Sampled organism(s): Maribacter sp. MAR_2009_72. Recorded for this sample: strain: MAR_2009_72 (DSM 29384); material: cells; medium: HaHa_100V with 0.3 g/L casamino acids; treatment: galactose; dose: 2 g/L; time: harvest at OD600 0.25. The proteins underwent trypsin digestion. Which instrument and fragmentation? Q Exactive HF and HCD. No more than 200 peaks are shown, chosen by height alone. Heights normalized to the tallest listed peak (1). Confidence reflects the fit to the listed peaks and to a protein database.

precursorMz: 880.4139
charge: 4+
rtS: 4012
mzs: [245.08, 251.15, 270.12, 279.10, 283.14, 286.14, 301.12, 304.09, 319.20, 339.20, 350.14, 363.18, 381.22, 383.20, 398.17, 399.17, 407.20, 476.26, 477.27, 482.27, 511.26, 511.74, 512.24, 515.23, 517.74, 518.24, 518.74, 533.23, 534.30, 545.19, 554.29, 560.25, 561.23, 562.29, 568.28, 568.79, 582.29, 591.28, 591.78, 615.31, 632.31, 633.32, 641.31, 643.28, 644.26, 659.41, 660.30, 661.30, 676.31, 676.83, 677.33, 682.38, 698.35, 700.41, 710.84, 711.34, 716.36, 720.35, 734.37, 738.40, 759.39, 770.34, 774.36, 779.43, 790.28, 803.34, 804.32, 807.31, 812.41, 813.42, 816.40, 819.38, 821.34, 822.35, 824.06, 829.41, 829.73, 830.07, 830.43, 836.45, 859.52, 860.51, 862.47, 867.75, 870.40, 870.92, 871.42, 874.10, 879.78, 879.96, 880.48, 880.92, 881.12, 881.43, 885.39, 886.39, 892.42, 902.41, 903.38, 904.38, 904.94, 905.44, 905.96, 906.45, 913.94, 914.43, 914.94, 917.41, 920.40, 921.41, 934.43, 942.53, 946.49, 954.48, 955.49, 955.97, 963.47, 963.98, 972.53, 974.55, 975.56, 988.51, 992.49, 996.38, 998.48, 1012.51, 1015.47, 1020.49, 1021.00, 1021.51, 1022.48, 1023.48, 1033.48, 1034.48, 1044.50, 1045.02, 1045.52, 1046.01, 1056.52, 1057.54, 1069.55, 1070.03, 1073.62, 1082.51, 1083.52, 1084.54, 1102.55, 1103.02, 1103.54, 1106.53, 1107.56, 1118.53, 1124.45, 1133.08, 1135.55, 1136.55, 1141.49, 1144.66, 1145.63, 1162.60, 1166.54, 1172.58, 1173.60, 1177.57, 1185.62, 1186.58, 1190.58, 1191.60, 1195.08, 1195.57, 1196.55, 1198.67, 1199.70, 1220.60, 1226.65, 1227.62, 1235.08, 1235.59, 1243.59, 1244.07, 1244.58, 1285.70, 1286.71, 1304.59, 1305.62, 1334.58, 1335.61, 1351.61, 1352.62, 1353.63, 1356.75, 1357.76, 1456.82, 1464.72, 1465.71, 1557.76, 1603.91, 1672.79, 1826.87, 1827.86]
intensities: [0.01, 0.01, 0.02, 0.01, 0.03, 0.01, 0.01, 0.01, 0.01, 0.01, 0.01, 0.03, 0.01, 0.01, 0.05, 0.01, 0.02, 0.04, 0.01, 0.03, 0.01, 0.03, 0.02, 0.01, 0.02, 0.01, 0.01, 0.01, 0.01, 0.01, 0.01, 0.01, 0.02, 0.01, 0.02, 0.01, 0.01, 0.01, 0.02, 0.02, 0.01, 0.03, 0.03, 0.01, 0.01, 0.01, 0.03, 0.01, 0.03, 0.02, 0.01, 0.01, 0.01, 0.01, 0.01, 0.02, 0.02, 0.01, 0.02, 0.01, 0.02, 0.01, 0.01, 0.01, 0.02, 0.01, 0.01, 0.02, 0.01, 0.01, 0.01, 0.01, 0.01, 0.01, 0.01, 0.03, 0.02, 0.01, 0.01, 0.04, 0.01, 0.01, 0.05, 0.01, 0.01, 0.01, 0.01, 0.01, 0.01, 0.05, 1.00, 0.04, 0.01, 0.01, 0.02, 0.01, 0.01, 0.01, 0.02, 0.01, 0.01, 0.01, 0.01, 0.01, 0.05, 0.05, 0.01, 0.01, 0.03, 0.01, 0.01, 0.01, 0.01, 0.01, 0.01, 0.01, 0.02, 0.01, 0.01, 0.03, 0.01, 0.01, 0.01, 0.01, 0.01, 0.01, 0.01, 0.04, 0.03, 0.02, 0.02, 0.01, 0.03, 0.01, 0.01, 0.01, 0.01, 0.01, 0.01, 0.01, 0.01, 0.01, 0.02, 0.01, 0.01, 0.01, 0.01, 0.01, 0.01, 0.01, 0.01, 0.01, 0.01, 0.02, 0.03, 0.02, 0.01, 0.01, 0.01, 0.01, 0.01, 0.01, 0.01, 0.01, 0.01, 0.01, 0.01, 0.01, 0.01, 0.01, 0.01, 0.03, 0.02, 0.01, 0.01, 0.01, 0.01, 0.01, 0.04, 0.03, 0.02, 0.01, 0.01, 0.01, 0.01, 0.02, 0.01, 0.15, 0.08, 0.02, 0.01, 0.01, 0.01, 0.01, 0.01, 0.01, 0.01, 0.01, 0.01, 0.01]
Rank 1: VDENGEYILPGQDYVPQHIPLQQDEEELNH, 90%
PTMs: none | Elemental formula: C154H228N40O55 | Intensity explained: 26% | Order not shown by the fragments: V1-E6, Q12-D13, P16-H18, P20-L21, Q22-D24, N29-H30
Labelled peaks:
- y2, 270.12
- int. PGQ, 283.14
- int. ENG, 301.12
- int. PLQ, 339.20
- int. GEY, 350.14
- int. PQH, 363.18
- y3, 383.20
- int. PGQD, 398.17
- int. PGQD iso1, 399.17
- int. PQHI, 476.26
- int. PQHI iso1, 477.27
- int. PGQDY, 561.23
- int. PLQQD, 582.29
- b6, 644.26
- int. PGQDYV, 660.30
- int. PGQDYV iso1, 661.30
- y11^2+, 676.31
- y6, 770.34
- b7-NH3, 790.28
- b7, 807.31
- b8-NH3, 903.38
- b8-NH3 iso1, 904.38
- y15-H2O^2+, 904.94
- y15-NH3^2+, 905.44
- y15^2+, 913.94
- b8, 920.40
- y16-H2O^2+, 954.48
- y16^2+, 963.47
- y16^2+ iso1, 963.98
- y8-NH3, 996.38
- b9-H2O, 1015.47
- b9, 1033.48
- b9 iso1, 1034.48
- y17^2+, 1045.02
- y17^2+ iso1, 1045.52
- b19^2+, 1084.54
- y9-NH3, 1124.45
- y9, 1141.49
- y19^2+, 1166.54
- y20^2+, 1195.08
- y21-NH3^2+, 1235.08
- y21-NH3^2+ iso1, 1235.59
- y21^2+, 1243.59
- y11-NH3, 1334.58
- y11, 1351.61
- y11 iso1, 1352.62
- y11 iso2, 1353.63
- y12, 1464.72
- y12 iso1, 1465.71
- y15, 1826.87